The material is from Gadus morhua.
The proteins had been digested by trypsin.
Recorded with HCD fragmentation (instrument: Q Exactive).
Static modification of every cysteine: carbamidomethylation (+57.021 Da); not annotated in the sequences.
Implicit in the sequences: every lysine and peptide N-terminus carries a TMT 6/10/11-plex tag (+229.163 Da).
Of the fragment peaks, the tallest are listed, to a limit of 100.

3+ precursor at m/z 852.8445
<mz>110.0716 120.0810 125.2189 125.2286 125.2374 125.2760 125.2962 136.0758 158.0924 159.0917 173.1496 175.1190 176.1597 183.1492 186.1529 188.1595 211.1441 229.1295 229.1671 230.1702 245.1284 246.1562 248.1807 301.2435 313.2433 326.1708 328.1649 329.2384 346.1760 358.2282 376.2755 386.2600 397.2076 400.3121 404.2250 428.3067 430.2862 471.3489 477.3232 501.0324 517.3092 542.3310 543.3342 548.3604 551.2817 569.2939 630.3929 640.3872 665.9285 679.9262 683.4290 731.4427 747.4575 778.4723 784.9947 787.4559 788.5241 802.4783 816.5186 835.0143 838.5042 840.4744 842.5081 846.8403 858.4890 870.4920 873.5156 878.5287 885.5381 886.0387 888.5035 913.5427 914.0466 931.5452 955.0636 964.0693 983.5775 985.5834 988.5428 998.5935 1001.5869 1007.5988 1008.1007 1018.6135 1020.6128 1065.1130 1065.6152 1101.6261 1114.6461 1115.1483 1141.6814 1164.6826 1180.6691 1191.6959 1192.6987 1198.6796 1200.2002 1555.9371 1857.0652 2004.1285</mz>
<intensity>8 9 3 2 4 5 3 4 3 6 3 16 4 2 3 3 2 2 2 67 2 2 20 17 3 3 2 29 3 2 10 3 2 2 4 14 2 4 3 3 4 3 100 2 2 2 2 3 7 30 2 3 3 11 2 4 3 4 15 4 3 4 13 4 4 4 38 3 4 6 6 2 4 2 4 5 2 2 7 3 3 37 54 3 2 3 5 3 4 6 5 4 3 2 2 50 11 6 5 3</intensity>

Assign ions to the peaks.
120.08 imm. F | 158.09 y_1-NH3 | 175.12 y_1 | 183.15 internal PL-CO | 211.14 internal PL | 229.13 y_2-NH3 | 230.17 intact tag | 245.13 internal PF | 246.16 y_2 | 301.24 a_1 | 326.17 internal PLD | 328.16 internal PFT-H2O | 329.24 b_1 | 346.18 internal PFT | 397.21 internal PLDA | 400.31 a_2 | 404.23 y_4 | 428.31 b_2 | 471.35 internal IK | 517.31 y_5 | 543.33 b_3 | 569.29 internal PLDAAT | 630.39 y_6 | 640.39 b_4 | 679.93 b_8 2+ | 683.43 internal KPLD | 731.44 y_7 | 778.47 y_13 2+ | 784.99 b_10 2+ | 787.46 b_5 | 802.48 y_8 | 816.52 internal PFTIK | 835.01 y_14 2+ | 842.51 b_11 2+ | 846.84 p-H2O 3+ | 870.49 b_6-H2O | 873.52 y_9 | 885.54 y_15 2+ | 886.04 y_15 2+ isotope | 888.50 b_6 | 913.54 b_13 2+ | 914.05 b_13 2+ isotope | 955.06 b_14-H2O 2+ | 964.07 b_14 2+ | 983.58 b_7-H2O | 988.54 y_10 | 998.59 y_17-H2O 2+ | 1001.59 b_7 | 1007.60 y_17 2+ | 1008.10 y_17 2+ isotope | 1020.61 b_15 2+ | 1065.11 y_18 2+ | 1065.62 y_18 2+ isotope | 1101.63 y_11 | 1114.65 y_19 2+ | 1115.15 y_19 2+ isotope | 1180.67 y_12-H2O | 1191.70 b_19 2+ | 1198.68 y_12 | 1555.94 y_13

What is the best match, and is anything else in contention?
VVDPFTIKPLDAATILSAAR
ID confidence: 0.99

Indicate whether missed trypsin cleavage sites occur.
No missed cleavages.

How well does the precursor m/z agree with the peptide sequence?
theoretical_mz=852.8437; error=+0.9 ppm.